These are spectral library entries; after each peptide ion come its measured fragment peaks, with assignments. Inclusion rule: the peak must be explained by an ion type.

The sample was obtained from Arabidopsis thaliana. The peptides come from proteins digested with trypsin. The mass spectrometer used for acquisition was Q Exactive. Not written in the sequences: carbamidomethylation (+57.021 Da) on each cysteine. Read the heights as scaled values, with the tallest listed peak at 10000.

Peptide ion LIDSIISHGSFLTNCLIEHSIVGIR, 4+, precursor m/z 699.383
391.2393 748 (y7(2+))
444.2921 590 (y4)
512.2945 537 (y9(2+))
568.8434 309 (y10(2+))
644.4160 2260 (y6)
648.8550 704 (y11(2+))
685.0330 2140 (y18(3+))
705.8789 637 (y12(2+))
714.0399 1594 (y19(3+))
749.9018 1255 (b14(2+))
751.7396 1885 (y20(3+))
756.4077 1693 (y13(2+))
781.4722 3594 (y7)
789.4364 635 (y21(3+))
812.9461 1345 (y14(2+))
818.4431 1838 (y22(3+))
856.7832 10000 (y23(3+))
877.4473 739 (b16-18(2+))
886.4877 788 (y15(2+))
892.4937 584 (y8-18)
894.4807 2170 (y24(3+))
910.5144 6201 (y8)
929.9981 1086 (y16(2+))
949.4882 807 (y17-18(2+))
958.5098 5239 (y17(2+))
1023.5979 5210 (y9)
1027.0403 4219 (y18(2+))
1061.5487 715 (y19-18(2+))
1070.5540 5630 (y19(2+))
1136.6815 1611 (y10)
1170.6130 709 (b11)
1296.7181 1466 (y11)
1410.7523 2089 (y12)
1511.8027 2294 (y13)
How sure: 0.99

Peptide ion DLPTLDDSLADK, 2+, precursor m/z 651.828
533.3006 1556 (y5)
537.7692 10000 (y10(2+))
542.2462 803 (int(PTLDD))
648.3231 1886 (y6)
763.3501 5103 (y7)
876.4324 8696 (y8)
977.4827 9839 (y9)
1074.5352 7202 (y10)
How sure: 0.99